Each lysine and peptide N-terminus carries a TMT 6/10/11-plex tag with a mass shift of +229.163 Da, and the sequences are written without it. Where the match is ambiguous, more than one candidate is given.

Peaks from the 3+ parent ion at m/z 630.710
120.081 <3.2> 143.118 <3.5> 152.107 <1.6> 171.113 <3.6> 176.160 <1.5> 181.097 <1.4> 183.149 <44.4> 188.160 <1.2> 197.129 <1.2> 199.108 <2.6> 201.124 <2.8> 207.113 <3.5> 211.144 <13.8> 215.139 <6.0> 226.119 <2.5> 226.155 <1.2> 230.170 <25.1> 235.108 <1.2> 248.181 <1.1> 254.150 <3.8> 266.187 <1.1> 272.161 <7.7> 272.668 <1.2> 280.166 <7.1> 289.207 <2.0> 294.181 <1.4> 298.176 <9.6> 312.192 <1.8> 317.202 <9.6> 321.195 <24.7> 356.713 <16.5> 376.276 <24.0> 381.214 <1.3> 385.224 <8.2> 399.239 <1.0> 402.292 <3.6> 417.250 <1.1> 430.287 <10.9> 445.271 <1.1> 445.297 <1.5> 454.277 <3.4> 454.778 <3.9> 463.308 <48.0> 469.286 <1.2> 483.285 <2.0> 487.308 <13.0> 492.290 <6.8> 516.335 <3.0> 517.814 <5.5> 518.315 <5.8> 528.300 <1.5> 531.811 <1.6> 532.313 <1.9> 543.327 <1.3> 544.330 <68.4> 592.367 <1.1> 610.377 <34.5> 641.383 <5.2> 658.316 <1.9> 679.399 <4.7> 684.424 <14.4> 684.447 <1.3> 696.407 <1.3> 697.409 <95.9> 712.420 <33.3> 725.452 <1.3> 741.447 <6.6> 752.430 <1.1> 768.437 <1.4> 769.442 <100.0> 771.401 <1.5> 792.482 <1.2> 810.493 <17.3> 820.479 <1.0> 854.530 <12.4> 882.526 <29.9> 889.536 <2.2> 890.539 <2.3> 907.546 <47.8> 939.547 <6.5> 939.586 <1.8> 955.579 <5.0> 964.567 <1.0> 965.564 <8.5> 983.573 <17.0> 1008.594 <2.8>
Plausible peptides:
- SLGGPAGLTPISFSK 99%
Mods: only the fixed ones
Elemental formula: C81[13C]8H146N18[15N]2O24
Calculated mass: 1889.1028 Da
Explained intensity: 88%
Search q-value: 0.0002
Residues the ladder does not order: none
Assignments: 120.081 = imm. F; 143.118 = internal-LG-CO; 171.113 = internal-LG; 181.097 = internal-TP-H2O; 183.149 = internal-PI-CO; 197.129 = internal-LT-H2O; 199.108 = internal-TP; 201.124 = internal-IS; 207.113 = internal-SF-CO; 211.144 = internal-PI; 215.139 = internal-LT; 226.119 = internal-GPA; 230.170 = tag ion; 235.108 = internal-SF; 254.150 = internal-GLT-H2O; 272.161 = internal-GLT; 280.166 = internal-PIS-H2O; 289.207 = a1; 294.181 = internal-LTP-H2O; 298.176 = internal-PIS; 312.192 = internal-LTP; 317.202 = b1; 376.276 = y1; 402.292 = a2; 430.287 = b2; 445.271 = y6-H2O++; 445.297 = y2-H2O; 454.277 = y6++; 454.778 = y6++ isotope; 463.308 = y2; 487.308 = b3; 516.335 = a4; 544.330 = b4; 592.367 = y3-H2O; 610.377 = y3; 641.383 = b5; 679.399 = y4-H2O; 684.424 = a6; 697.409 = y4; 712.420 = b6; 741.447 = a7; 769.442 = b7; 792.482 = y5-H2O; 810.493 = y5; 854.530 = a8; 882.526 = b8; 889.536 = y6-H2O; 890.539 = y6-H2O isotope; 907.546 = y6; 955.579 = a9; 965.564 = b9-H2O; 983.573 = b9; 1008.594 = y7

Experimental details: Material from Drosophila melanogaster was analysed. The study asks how the skeletal muscle proteome of Drosophila changes with age, as part of work on the ubiquitin-conjugating enzyme UBE2D/eff in proteostasis. Thoraces from young (1-week) and old (8-week) male w1118 flies (5 biological replicates each) were TMT-labelled, pooled and fractionated, so every run holds all samples. Proteolysis was carried out with trypsin. Run on Orbitrap Fusion, fragmented with HCD.